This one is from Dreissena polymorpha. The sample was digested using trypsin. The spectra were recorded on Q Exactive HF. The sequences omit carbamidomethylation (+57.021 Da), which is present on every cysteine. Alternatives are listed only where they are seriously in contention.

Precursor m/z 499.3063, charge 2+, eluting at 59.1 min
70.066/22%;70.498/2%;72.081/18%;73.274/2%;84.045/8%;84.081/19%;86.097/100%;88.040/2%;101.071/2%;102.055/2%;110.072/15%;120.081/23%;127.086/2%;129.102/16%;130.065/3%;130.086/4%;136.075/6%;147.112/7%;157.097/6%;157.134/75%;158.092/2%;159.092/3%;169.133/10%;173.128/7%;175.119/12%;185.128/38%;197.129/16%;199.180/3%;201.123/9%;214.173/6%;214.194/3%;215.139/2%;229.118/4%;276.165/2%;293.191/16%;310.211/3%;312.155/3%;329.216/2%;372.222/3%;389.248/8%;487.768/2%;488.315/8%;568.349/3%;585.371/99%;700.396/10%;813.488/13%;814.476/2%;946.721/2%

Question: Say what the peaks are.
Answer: 175.119: y1 | 276.165: y2 | 389.248: y3 | 488.315: y4 | 585.371: y5 | 293.191: y5^2 | 700.396: y6 | 813.488: y7 | 185.128: b2 | 158.092: y1-NH3 | 372.222: y3-NH3 | 568.349: y5-NH3 | 157.134: a2 | 169.133: int(PV-CO) | 197.129: int(PV) | 201.123: int(LD-CO) | 215.139: int(IT) | 229.118: int(LD) | 310.211: int(PVI) | 312.155: int(DPV) | 70.066: imm. P | 72.081: imm. V | 86.097: imm. L/I | 88.040: imm. D

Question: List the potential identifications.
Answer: ALLDPVITR
Reliability: near certain, 99%

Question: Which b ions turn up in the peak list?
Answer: b2.

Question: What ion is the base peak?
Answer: The ion imm. L/I accounts for m/z 86.097: the immonium ion of leucine or isoleucine.